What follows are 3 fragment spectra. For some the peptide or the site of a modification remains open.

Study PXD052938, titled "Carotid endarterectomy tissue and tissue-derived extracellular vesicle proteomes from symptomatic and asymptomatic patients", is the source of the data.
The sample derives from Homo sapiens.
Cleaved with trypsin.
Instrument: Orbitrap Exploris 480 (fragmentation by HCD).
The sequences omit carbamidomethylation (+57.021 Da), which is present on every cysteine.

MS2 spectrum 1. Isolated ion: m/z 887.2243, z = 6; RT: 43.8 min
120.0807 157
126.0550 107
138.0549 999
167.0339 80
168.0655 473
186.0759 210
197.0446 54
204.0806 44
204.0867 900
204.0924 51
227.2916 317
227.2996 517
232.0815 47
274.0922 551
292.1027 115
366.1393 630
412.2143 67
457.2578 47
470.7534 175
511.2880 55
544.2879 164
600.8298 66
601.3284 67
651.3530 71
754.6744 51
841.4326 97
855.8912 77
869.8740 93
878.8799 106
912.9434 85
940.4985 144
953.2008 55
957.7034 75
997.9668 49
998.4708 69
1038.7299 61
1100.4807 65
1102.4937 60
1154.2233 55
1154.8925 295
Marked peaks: none made
Peptide matches: not identified

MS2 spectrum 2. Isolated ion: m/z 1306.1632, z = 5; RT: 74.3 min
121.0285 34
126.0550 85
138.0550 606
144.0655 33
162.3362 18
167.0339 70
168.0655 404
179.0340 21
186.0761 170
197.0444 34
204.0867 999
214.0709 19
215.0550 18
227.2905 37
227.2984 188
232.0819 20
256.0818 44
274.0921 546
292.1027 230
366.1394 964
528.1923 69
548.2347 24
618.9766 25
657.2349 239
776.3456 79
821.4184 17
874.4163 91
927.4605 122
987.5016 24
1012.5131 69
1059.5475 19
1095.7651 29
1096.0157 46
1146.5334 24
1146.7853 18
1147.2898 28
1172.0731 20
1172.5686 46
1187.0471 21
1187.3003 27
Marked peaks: none made
Peptide matches: no confident match

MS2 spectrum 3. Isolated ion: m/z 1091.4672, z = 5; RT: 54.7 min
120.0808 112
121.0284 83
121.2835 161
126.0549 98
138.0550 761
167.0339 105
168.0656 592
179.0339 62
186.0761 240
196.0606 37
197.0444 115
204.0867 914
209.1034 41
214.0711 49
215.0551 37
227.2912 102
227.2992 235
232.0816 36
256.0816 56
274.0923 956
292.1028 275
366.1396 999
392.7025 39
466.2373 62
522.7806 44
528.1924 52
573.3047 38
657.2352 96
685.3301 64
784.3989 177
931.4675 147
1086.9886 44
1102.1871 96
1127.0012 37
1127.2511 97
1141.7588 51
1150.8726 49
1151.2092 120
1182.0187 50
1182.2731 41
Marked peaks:
209.1034 b2
685.3301 b6
784.3989 b7
392.7025 b7^2
931.4675 b8
466.2373 b8^2
522.7806 b9^2
573.3047 b10^2
138.0550 oxonium HexNAc fragment
168.0656 oxonium HexNAc-2H2O
186.0761 oxonium HexNAc-H2O
204.0867 oxonium HexNAc
274.0923 oxonium NeuAc-H2O
292.1028 oxonium NeuAc
366.1396 oxonium HexHexNAc
528.1924 oxonium Hex2HexNAc
657.2352 oxonium HexHexNAcNeuAc
1102.1871 Y1^3
1150.8726 Y1+Fuc^3
120.0808 F immonium
1151.2092 Y1+Fuc^3 M+1
Peptide matches:
1. HAELSFVFLTDGVTGN[Glycan:HexNAc4Hex5Fuc1NeuAc2]DSLHESAHSM[Oxidation]RK picked at isotope +1: very likely, 90%
Chemical formula: C223H351N45O110S